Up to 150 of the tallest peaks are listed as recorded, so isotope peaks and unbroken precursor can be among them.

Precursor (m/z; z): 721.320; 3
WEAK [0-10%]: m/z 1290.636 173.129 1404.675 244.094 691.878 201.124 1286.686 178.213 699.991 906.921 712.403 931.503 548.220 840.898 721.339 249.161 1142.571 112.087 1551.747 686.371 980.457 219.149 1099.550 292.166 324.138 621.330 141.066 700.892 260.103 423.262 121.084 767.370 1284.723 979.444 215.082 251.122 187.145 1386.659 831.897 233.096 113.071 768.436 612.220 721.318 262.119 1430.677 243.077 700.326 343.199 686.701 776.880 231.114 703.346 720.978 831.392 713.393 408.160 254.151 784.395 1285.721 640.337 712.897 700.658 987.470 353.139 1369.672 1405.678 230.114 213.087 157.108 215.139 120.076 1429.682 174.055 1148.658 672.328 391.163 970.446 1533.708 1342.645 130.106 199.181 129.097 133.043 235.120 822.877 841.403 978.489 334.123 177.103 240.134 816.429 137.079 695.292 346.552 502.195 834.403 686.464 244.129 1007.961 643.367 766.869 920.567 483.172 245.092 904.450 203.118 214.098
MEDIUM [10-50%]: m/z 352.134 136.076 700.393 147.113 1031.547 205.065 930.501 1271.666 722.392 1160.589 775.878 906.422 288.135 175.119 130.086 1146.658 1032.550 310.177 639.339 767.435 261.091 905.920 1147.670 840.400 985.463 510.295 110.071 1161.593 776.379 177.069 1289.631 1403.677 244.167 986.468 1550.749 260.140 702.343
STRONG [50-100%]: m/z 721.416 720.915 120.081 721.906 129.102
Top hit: M[+15.9949]GFMEFNEETYKESLYK
Conf.: very high
Modified residues: oxidation on M1
Elemental formula: C97H140N20O32S2
Matched intensity: 55%
Bond coverage: 16 of 16
Neutral mass: 2160.938 Da
Stretches of unproven order: none
Ion assignments: 120.081: immonium F, 121.084: immonium F isotope, 129.102: y1-H2O, 130.086: y1-NH3, 130.106: y1-H2O isotope, 136.076: immonium Y, 137.079: immonium Y isotope, 141.066: b2-CH4SO, 147.113: y1, 173.129: internal-SL-CO, 177.069: a2, 201.124: internal-SL, 205.065: b2, 233.096: internal-ME-CO, 243.077: internal-ME-H2O, 244.094: internal-NE, 245.092: internal-NE isotope, 261.091: internal-ME, 262.119: internal-FN, 288.135: b3-CH4SO, 292.166: y2-H2O, 310.177: y2, 324.138: a3, 334.123: b3-H2O, 352.134: b3, 353.139: b3 isotope, 391.163: internal-EFN, 408.160: internal-FME, 423.262: y3, 483.172: b4, 510.295: y4, 548.220: b5-CH4SO, 612.220: b5, 621.330: y5-H2O, 639.339: y5, 640.337: y5 isotope, 695.292: b6-CH4SO, 699.991: parent-CH4SO³⁺, 700.326: parent-CH4SO³⁺ isotope, 700.658: parent-CH4SO³⁺ 2nd isotope, 702.343: y11²⁺, 721.318: parent³⁺, 766.869: y12-H2O²⁺, 767.370: y12-NH3²⁺, 767.435: y6, 768.436: y6 isotope, 775.878: y12²⁺, 776.379: y12²⁺ isotope, 776.880: y12²⁺ 2nd isotope, 831.392: y13-H2O²⁺, 831.897: y13-H2O²⁺ isotope, 840.400: y13²⁺, 840.898: y13²⁺ isotope, 841.403: y13²⁺ 2nd isotope, 905.920: y14²⁺, 906.422: y14²⁺ isotope, 906.921: y14²⁺ 2nd isotope, 930.501: y7, 931.503: y7 isotope, 970.446: y15-H2O²⁺, 979.444: y15²⁺, 1007.961: y16²⁺, 1031.547: y8, 1032.550: y8 isotope, 1142.571: y9-H2O, 1160.589: y9, 1161.593: y9 isotope, 1289.631: y10, 1290.636: y10 isotope, 1386.659: y11-NH3, 1403.677: y11, 1404.675: y11 isotope, 1405.678: y11 2nd isotope, 1533.708: y12-NH3, 1550.749: y12, 1551.747: y12 isotope

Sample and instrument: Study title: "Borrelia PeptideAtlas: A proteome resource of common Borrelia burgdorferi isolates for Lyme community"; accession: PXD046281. The specimen is from Borreliella burgdorferi.